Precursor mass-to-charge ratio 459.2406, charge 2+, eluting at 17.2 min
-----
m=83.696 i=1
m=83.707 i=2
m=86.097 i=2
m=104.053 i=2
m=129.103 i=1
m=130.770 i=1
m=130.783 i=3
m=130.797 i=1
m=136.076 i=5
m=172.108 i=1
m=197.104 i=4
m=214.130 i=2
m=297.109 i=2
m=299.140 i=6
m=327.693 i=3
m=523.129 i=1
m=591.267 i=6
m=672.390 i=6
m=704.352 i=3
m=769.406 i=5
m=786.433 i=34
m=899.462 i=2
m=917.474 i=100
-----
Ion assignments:
m/z 591.267: y(6)
m/z 704.352: y(7) +I
m/z 214.130: b(2) +GR
m/z 327.693: b(7)++
m/z 197.104: b(2)-NH3
m/z 917.474: precursor
m/z 86.097: imm(L/I)
m/z 104.053: imm(M)
Best candidate: GRIGGGRNM (confidence 90%)
Mods: none
Theoretical neutral mass: 916.4661 Da
Mass error: +0.6 ppm
Matched intensity: 63%
Bonds covered: 3 of 8
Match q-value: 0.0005
Observed mass: 916.467 Da
Residues the ladder does not order: G1-R2, G4-R7, N8-M9

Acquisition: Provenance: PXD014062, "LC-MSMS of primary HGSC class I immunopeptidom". Sample species: Homo sapiens. The peptides under study were measured in the absence of a protease digestion step. Source instrument: Q Exactive HF.